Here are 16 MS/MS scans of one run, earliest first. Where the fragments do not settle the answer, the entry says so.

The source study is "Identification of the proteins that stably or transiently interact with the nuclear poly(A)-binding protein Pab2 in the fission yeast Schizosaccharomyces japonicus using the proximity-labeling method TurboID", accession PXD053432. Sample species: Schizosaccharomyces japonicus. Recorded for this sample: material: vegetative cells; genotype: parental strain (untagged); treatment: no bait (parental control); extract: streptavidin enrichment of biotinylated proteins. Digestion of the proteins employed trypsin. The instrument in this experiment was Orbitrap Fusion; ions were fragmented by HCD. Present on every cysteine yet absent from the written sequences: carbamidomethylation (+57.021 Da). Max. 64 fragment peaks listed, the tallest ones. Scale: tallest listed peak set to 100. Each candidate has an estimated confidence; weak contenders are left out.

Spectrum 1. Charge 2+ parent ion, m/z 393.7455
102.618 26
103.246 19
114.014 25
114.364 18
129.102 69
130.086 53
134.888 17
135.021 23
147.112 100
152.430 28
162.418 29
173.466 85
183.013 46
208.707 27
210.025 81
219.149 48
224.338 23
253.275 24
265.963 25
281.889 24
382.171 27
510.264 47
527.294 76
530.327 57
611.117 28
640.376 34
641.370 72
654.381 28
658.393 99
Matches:
1. KQGNVLK - 80%
2. something else - 20%
Observed mass: 785.476 Da
Matched peaks: y1 147.112, y6 658.393, b5 527.294, y6-NH3 641.370, y1-H2O 129.102, y5 530.327, y1-NH3 130.086, b5-NH3 510.264, b6 640.376

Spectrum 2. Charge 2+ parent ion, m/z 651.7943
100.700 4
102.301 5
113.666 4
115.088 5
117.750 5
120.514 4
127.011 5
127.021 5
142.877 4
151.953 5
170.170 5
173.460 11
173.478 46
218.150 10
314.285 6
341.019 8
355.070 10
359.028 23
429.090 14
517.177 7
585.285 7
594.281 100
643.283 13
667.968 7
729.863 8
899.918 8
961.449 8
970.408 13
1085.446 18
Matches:
1. DPEAEREEEAK - 40%
2. something else - 60%
Observed mass: 1301.574 Da
Matched peaks: y10++ 594.281, b9 1085.446, p-NH3++ 643.283, y2 218.150, y8 961.449, y10-H2O++ 585.285

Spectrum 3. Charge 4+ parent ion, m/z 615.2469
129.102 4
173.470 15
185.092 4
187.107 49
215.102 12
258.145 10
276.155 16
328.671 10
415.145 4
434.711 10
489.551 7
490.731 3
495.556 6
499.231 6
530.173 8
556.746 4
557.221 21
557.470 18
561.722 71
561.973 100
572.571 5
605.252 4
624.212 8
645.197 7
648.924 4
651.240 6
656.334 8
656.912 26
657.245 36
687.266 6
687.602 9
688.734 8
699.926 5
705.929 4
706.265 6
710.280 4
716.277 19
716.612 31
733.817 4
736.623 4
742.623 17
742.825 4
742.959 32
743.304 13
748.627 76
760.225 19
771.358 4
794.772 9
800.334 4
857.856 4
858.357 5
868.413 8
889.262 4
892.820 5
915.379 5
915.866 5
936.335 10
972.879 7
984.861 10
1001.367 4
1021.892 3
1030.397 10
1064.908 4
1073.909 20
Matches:
1. DVPSDDDDDEKDDEPDHKDEK - 99%
Molecular formula: C97H144N26O49 | Error: +0.4 ppm | Observed mass: 2456.958 Da | Residues whose order the peaks leave open: D1-V2, E10-D12, H17-D19, E20-K21
Matched peaks: y19++++ iso1 561.973, y19+++ 748.627, y19++++ 561.722, a2 187.107, y18+++ iso1 716.612, y18++ 1073.909, y18+++ 716.277, y2 276.155, b2 215.102, y17++ 1030.397, y5++ 328.671, y2-H2O 258.145, y7++ 434.711, y17+++ iso1 687.602, internal PSDDD 530.173, y5 656.334, y7 868.413, internal PSDDDD 645.197, y16++ 972.879, y17+++ 687.266, y12+++ 495.556, y8++ 499.231, y14++ iso1 858.357, b16-H2O++ 892.820, internal PSDD 415.145, y18-H2O++ 1064.908, y14++ 857.856, y9++ 556.746, y1-H2O 129.102, y6 771.358, y12-H2O++ 733.817, y16+++ 648.924, y12++ 742.825, y13++ 800.334, y10-H2O++ 605.252

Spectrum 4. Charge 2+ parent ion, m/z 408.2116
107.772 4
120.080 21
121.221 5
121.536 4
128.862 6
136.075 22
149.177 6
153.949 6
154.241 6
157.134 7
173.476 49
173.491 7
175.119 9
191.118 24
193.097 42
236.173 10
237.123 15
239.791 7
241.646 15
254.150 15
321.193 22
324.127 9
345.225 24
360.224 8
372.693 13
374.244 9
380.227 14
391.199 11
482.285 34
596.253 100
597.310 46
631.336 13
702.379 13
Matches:
1. AFDHAVR - 90%
Molecular formula: C36H54N12O10 | Error: +0.1 ppm | Observed mass: 814.409 Da | Residues whose order the peaks leave open: A5-V6
Matched peaks: y5 597.310, y4 482.285, y3 345.225, a2 191.118, immonium F 120.080, y4++ 241.646, y6++ 372.693, y1 175.119

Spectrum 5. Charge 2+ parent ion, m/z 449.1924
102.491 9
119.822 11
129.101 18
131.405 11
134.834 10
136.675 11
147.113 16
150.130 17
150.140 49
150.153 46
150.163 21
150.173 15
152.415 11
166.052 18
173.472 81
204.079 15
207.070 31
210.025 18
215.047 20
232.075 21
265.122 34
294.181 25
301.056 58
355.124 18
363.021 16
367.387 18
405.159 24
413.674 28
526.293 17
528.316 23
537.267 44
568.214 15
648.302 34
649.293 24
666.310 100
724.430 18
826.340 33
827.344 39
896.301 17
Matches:
1. ACENEFK - 90%
Molecular formula: C37H56N10O14S | Error: +0.5 ppm | Observed mass: 896.370 Da | Residues whose order the peaks leave open: N4-E5
Matched peaks: y5 666.310, y4 537.267, y5-H2O 648.302, y6 826.340, y6++ 413.674, y2 294.181, y6-NH3++ 405.159, b2 232.075, y1-H2O 129.101, y1 147.113, a2 204.079

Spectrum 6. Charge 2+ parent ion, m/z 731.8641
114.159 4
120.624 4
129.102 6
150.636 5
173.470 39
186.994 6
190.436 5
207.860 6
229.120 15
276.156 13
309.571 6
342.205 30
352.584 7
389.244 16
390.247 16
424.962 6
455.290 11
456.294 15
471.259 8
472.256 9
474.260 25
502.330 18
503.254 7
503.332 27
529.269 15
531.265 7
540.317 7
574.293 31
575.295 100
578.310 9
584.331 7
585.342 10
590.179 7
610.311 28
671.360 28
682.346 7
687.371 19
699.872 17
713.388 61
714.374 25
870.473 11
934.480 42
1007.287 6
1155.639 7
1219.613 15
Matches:
1. KDPSTPVSEVM[+15.9949]TR - 30%
2. something else - 70%
Observed mass: 1461.714 Da
Matched peaks: y8 934.480, y11++ 610.311, y11 1219.613, b5 529.269, y8-CH4SO 870.473

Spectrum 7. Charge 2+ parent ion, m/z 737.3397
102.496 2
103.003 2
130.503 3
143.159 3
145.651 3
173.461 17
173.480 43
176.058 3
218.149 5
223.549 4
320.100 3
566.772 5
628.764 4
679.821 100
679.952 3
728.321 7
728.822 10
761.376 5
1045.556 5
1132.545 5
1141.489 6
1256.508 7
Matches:
1. DPEEIEREEEAK - 70%
2. something else - 30%
Observed mass: 1472.665 Da
Matched peaks: y11++ 679.821, p-NH3++ 728.822, b10 1256.508, p-H2O++ 728.321, y2 218.149, y6 761.376, y9++ 566.772, y9 1132.545, b10++ 628.764

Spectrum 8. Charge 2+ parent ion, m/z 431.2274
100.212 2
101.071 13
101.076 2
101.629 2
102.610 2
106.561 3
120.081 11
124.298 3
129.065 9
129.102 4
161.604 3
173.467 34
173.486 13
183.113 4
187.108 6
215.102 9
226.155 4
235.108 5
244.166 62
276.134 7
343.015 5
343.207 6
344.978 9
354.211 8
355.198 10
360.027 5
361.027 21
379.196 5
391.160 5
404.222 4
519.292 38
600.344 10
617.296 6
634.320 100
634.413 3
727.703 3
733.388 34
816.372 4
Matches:
1. GAVDFQPK - 85%
2. something else - 15%
Molecular formula: C39H60N10O12 | Error: +1.2 ppm | Observed mass: 860.440 Da | Residues whose order the peaks leave open: G1-A2, F5-Q6, P7-K8
Matched peaks: y5 634.320, y2 244.166, y4 519.292, y6 733.388, a2 101.071, immonium F 120.081, y3-NH3 355.198, b2 129.065, internal VD 215.102, y3-H2O 354.211, internal FQ 276.134, internal VD-CO 187.108, y5-NH3 617.296, internal DFQ 391.160, y2-H2O 226.155, y1-H2O 129.102

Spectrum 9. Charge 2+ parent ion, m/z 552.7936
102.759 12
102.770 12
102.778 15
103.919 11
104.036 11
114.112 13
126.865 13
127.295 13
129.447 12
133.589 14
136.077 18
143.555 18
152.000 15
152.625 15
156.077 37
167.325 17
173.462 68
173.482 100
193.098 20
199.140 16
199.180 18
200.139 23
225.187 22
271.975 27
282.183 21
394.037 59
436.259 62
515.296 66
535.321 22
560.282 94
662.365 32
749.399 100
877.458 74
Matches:
1. NLQSFPAATR - 90%
Molecular formula: C48H77N15O15 | Error: +0.3 ppm | Observed mass: 1103.573 Da | Residues whose order the peaks leave open: N1-L2, P6-R10
Matched peaks: y7 749.399, y8 877.458, y5 515.296, y6 662.365, a2 200.139

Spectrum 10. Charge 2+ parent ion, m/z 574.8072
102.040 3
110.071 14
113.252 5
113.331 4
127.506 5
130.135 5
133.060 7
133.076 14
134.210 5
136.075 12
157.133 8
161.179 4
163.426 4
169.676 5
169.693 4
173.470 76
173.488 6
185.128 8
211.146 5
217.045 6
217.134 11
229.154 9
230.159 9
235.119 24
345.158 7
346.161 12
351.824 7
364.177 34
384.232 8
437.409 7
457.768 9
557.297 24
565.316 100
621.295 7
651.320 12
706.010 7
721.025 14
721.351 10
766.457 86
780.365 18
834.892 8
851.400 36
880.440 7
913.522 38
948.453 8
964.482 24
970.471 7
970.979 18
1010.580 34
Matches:
1. ALLAENTFNR - 90%
Molecular formula: C50H81N15O16 | Error: +1.1 ppm | Observed mass: 1147.600 Da | Residues whose order the peaks leave open: A1-L2, N6-R10
Matched peaks: y7 851.400, y8 964.482, y6 780.365, y5 651.320, b2 185.128, a2 157.133

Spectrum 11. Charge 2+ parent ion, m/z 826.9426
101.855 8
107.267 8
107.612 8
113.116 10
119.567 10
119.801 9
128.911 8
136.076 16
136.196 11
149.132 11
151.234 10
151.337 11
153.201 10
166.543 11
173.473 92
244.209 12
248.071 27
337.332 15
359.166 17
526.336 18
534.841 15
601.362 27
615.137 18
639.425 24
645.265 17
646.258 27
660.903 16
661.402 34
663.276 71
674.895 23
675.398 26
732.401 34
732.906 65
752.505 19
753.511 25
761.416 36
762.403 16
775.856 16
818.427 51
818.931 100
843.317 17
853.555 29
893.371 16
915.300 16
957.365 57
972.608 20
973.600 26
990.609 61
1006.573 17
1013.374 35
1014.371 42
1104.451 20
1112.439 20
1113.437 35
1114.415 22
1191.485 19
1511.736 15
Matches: unassigned
Observed mass: 1651.871 Da

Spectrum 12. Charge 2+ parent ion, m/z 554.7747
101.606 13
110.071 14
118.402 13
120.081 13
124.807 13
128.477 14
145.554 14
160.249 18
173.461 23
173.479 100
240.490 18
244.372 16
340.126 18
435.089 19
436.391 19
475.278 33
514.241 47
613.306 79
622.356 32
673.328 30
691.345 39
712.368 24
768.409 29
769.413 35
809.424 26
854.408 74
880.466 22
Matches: unassigned
Observed mass: 1107.535 Da

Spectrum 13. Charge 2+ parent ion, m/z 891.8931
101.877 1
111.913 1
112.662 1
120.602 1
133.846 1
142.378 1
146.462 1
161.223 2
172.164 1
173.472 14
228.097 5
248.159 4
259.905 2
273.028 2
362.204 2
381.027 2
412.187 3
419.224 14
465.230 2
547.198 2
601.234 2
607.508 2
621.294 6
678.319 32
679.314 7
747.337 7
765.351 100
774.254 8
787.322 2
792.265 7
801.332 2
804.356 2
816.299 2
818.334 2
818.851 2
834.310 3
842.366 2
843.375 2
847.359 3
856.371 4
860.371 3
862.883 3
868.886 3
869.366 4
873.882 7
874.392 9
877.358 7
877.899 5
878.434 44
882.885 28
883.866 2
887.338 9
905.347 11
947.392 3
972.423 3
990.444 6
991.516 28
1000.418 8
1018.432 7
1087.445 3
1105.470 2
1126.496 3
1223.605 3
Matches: unassigned
Observed mass: 1781.772 Da

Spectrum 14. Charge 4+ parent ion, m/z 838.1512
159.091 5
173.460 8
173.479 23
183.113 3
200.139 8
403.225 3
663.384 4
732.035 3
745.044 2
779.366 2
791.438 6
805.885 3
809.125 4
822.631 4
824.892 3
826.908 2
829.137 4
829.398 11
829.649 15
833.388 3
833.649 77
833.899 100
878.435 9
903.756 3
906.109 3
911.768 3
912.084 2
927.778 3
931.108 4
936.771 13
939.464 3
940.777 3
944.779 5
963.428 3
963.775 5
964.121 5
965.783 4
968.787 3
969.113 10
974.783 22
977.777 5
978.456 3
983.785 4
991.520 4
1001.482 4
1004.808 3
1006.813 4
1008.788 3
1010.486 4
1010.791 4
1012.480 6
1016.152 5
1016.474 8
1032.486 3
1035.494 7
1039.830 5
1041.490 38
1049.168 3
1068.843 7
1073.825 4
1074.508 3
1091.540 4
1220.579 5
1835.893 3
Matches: unidentified
Observed mass: 3348.576 Da

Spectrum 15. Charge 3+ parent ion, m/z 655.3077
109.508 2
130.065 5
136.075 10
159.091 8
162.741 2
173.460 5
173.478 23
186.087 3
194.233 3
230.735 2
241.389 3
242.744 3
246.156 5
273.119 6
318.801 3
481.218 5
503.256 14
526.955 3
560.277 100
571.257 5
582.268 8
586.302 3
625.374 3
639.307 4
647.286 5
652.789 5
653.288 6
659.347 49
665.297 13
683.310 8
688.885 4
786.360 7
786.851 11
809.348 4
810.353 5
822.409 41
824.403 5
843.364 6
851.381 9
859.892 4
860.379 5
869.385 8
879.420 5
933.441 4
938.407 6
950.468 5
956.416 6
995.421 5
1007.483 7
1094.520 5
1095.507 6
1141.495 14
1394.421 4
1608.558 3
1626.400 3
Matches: unidentified
Observed mass: 1962.901 Da
Some peaks fit a peptide that may have been co-isolated: NAHSATTWSGQYVGGAEAR (3+), giving b2 186.087, y2 246.156, b5 481.218, y5 503.256, y6 560.277, b6 582.268, y7 659.347, b7 683.310, y8 822.409, b8 869.385, y9 950.468, b9 956.416, y10 1007.483, y11 1094.520, b11 1141.495

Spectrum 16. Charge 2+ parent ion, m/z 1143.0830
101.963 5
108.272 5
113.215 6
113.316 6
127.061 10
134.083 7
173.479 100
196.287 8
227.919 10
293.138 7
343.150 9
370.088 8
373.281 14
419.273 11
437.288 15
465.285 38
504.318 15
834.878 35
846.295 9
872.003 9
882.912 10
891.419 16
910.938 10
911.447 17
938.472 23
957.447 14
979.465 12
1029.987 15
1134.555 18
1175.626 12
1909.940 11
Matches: no confident match
Observed mass: 2284.151 Da